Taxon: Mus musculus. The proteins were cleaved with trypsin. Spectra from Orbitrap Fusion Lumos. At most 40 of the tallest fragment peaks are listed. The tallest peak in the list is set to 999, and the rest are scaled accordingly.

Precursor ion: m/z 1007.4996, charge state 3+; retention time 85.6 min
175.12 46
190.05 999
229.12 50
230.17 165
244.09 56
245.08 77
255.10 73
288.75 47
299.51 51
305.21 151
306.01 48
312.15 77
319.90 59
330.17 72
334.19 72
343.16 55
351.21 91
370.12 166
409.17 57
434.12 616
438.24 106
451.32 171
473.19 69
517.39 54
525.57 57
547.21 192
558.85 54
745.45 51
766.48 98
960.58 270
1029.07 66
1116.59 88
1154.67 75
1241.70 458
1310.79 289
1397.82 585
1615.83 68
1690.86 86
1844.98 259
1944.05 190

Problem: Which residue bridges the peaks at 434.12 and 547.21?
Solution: The observed gap, 113.09, agrees with the residue mass of leucine or isoleucine (L/I), 113.08.

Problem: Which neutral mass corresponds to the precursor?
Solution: 3019.477 Da, calculated as (m/z − 1.00728) × 3.

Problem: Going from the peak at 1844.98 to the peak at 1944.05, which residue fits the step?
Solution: Difference 99.07, in line with valine (V) (residue mass 99.07).

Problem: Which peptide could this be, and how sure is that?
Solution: [Acetyl]-M[Oxidation]EDIDQSSLVSSSADSPPRPPPAFK[TMTpro] [0.99]

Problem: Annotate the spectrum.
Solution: y_1 = 451.32, y_4 = 766.48, y_6 = 960.58, y_7++ = 558.85, y_9 = 1310.79, y_10 = 1397.82, y_15 = 1844.98, y_16 = 1944.05, y_17++ = 1029.07, b_1 = 190.05, b_3 = 434.12, b_4 = 547.21, b_2-CH4SO = 255.10, b_3-CH4SO = 370.12, int DI = 229.12, int DQ = 244.09, int ED = 245.08, int PPR = 351.21, int SPPR = 438.24, int EDID = 473.19, cleaved tag = 305.21